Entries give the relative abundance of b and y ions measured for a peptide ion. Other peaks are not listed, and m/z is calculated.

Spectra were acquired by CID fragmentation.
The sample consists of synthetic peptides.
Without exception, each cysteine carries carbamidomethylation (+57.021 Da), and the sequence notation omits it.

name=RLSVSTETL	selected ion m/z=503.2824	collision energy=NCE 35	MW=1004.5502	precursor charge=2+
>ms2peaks
#1 233.1496   30.8 y(2)
#2 357.2245   2.6 b(3)
#3 362.1922   5.1 y(3)
#4 387.2112   5.1 b(7)(2+)
#5 437.7351   100.0 b(8)(2+)
#6 456.2929   12.8 b(4)
#7 463.2399   5.1 y(4)
#8 543.3250   7.7 b(5)
#9 550.2719   10.3 y(5)
#10 644.3726   7.7 b(6)
#11 773.4152   61.5 b(7)
#12 874.4629   43.6 b(8)
//

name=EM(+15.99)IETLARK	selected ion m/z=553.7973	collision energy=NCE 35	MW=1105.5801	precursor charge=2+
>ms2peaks
#1 277.0853   25.0 b(2)
#2 303.2139   12.5 y(2)
#3 374.2510   37.5 y(3)
#4 415.7584   25.0 y(7)(2+)
#5 487.3351   37.5 y(4)
#6 489.2761   50.0 y(8)(2+)
#7 588.3828   100.0 y(5)
#8 717.4254   87.5 y(6)
#9 830.5094   87.5 y(7)
#10 960.4819   25.0 b(8)
//

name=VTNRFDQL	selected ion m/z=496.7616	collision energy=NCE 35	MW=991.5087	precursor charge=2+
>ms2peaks
#1 201.1234   20.0 b(2)
#2 260.1605   16.4 y(2)
#3 339.6821   1.8 y(5)(2+)
#4 367.1850   32.7 b(6)(2+)
#5 375.1874   29.1 y(3)
#6 396.7036   12.7 y(6)(2+)
#7 431.2143   100.0 b(7)(2+)
#8 447.2274   12.7 y(7)(2+)
#9 471.2674   36.4 b(4)
#10 522.2559   10.9 y(4)
#11 618.3358   25.5 b(5)
#12 678.3569   7.3 y(5)
#13 733.3628   52.7 b(6)
#14 792.3999   49.1 y(6)
#15 861.4213   32.7 b(7)
#16 893.4476   9.1 y(7)
//

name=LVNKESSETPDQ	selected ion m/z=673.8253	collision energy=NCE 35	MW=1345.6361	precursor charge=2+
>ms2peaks
#1 213.1598   6.0 b(2)
#2 262.1034   9.0 y(2)
#3 327.2027   1.0 b(3)
#4 359.1561   82.0 y(3)
#5 460.2038   100.0 y(4)
#6 543.2773   1.0 b(10)(2+)
#7 567.7491   6.0 y(10)(2+)
#8 584.3402   4.0 b(5)
#9 589.2464   5.0 y(5)
#10 600.7908   11.0 b(11)(2+)
#11 617.2833   4.0 y(11)(2+)
#12 758.4043   2.0 b(7)
#13 763.3104   5.0 y(7)
#14 887.4469   27.0 b(8)
#15 892.3530   4.0 y(8)
#16 988.4946   29.0 b(9)
#17 1020.4480   4.0 y(9)
#18 1134.4910   5.0 y(10)
#19 1200.5742   5.0 b(11)
//

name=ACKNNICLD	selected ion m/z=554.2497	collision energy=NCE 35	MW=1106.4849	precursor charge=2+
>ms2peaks
#1 232.0750   13.0 b(2)
#2 237.6101   1.0 b(4)(2+)
#3 247.1288   20.0 y(2)
#4 294.6316   1.0 b(5)(2+)
#5 360.1700   5.0 b(3)
#6 407.1595   92.0 y(3)
#7 431.1889   19.0 b(7)(2+)
#8 474.2129   15.0 b(4)
#9 487.7310   55.0 b(8)(2+)
#10 518.7311   18.0 y(8)(2+)
#11 520.2436   10.0 y(4)
#12 588.2559   10.0 b(5)
#13 634.2865   3.0 y(5)
#14 701.3399   100.0 b(6)
#15 748.3294   4.0 y(6)
#16 861.3705   33.0 b(7)
#17 876.4244   36.0 y(7)
#18 974.4547   3.0 b(8)
//

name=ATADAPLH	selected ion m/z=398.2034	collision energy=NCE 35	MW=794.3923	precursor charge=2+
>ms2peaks
#1 156.0768   2.0 y(1)
#2 173.0921   32.0 b(2)
#3 244.1292   2.0 b(3)
#4 312.1610   10.0 y(6)(2+)
#5 359.1561   12.0 b(4)
#6 362.6848   14.0 y(7)(2+)
#7 366.2136   16.0 y(3)
#8 430.1932   6.0 b(5)
#9 437.2507   16.0 y(4)
#10 552.2776   30.0 y(5)
#11 623.3148   100.0 y(6)
#12 724.3624   1.0 y(7)
//

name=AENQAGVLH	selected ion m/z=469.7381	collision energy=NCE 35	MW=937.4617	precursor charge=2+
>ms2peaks
#1 156.0768   12.0 y(1)
#2 201.0870   39.0 b(2)
#3 269.1608   27.0 y(2)
#4 312.6768   2.0 y(6)(2+)
#5 315.1299   13.0 b(3)
#6 368.2292   27.0 y(3)
#7 369.6983   95.0 y(7)(2+)
#8 425.2507   100.0 y(4)
#9 434.2196   16.0 y(8)(2+)
#10 443.1885   44.0 b(4)
#11 496.2878   83.0 y(5)
#12 514.2256   42.0 b(5)
#13 571.2471   9.0 b(6)
#14 624.3464   23.0 y(6)
#15 670.3155   9.0 b(7)
#16 738.3893   97.0 y(7)
#17 783.3995   7.0 b(8)
//

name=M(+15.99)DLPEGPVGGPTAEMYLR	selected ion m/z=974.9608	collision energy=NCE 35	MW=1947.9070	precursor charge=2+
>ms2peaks
#1 376.1537   10.3 b(3)
#2 451.2664   4.4 y(3)
#3 519.2579   32.3 y(9)(2+)
#4 582.3068   7.4 y(4)
#5 602.2490   4.4 b(5)
#6 659.2705   2.9 b(6)
#7 674.3399   2.9 y(13)(2+)
#8 711.3494   7.4 y(5)
#9 756.3232   1.5 b(7)
#10 782.3865   4.4 y(6)
#11 787.3876   100.0 y(15)(2+)
#12 843.9296   22.1 y(16)(2+)
#13 855.3917   14.7 b(8)
#14 883.4342   2.9 y(7)
#15 912.4131   7.4 b(9)
#16 980.4870   4.4 y(8)
#17 1037.5084   11.8 y(9)
#18 1094.5299   32.3 y(10)
#19 1167.5350   1.5 b(12)
#20 1238.5721   2.9 b(13)
#21 1290.6511   16.2 y(12)
#22 1347.6726   22.1 y(13)
#23 1367.6147   2.9 b(14)
#24 1476.7151   2.9 y(14)
#25 1498.6553   4.4 b(15)
#26 1573.7679   27.9 y(15)
#27 1661.7186   1.5 b(16)
#28 1774.8026   1.5 b(17)
//

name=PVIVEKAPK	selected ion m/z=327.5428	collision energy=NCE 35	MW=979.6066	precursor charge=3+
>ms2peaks
#1 147.1128   14.6 y(1)
#2 158.1050   6.2 y(3)(2+)
#3 197.1284   38.5 b(2)
#4 222.1525   25.0 y(4)(2+)
#5 244.1656   20.8 y(2)
#6 286.6738   8.3 y(5)(2+)
#7 310.2125   100.0 b(3)
#8 315.2027   64.6 y(3)
#9 333.7129   1.0 b(6)(2+)
#10 336.2080   9.4 y(6)(2+)
#11 369.2314   20.8 b(7)(2+)
#12 392.7500   91.7 y(7)(2+)
#13 409.2809   40.6 b(4)
#14 417.7578   20.8 b(8)(2+)
#15 442.2842   83.3 y(8)(2+)
#16 443.2976   34.4 y(4)
#17 538.3235   10.4 b(5)
#18 572.3402   21.9 y(5)
#19 666.4185   2.1 b(6)
#20 671.4086   15.6 y(6)
#21 737.4556   1.0 b(7)
//

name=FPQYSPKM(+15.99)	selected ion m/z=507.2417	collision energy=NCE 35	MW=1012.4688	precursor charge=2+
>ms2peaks
#1 166.0532   9.0 y(1)
#2 245.1284   9.0 b(2)
#3 294.1482   6.0 y(2)
#4 373.1870   6.0 b(3)
#5 385.1811   10.0 y(6)(2+)
#6 391.2010   21.0 y(3)
#7 424.7187   9.0 b(7)(2+)
#8 433.7075   100.0 y(7)(2+)
#9 478.2330   21.0 y(4)
#10 536.2504   7.0 b(4)
#11 623.2824   11.0 b(5)
#12 641.2963   27.0 y(5)
#13 769.3549   19.0 y(6)
#14 848.4301   15.0 b(7)
#15 866.4077   3.0 y(7)
//